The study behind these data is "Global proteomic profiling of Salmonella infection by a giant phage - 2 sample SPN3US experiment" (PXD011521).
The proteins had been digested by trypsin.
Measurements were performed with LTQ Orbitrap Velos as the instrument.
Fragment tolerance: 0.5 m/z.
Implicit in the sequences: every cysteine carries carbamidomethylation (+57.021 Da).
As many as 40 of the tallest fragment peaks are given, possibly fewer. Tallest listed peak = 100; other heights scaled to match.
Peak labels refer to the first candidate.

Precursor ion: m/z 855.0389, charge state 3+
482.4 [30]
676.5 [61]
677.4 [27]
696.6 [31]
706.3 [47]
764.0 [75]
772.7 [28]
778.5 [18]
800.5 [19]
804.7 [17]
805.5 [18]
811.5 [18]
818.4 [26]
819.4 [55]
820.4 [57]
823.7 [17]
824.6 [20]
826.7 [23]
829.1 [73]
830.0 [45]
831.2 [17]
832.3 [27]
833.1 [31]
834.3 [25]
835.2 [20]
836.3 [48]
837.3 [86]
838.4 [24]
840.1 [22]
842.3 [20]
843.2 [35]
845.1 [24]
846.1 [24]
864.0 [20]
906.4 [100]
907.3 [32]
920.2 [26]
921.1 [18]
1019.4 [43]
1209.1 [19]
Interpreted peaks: 706.3 is y6; 819.4 is y7; 906.4 is y8; 1019.4 is y9; 772.7 is b14 2+; 829.1 is b15 2+; 1209.1 is b22 2+; 846.1 is y16-H2O 2+; 837.3 is b7-H2O; 764.0 is b14-H2O 2+; 820.4 is b15-H2O 2+; 864.0 is b16-H2O 2+; 838.4 is b7-H2O isotope; 907.3 is y8 isotope
Sequence: LVM(ox)SCM(ox)TPATDGTFISIDDEEAK
Estimated confidence: possible, 60%
Neutral mass: 2562.095 Da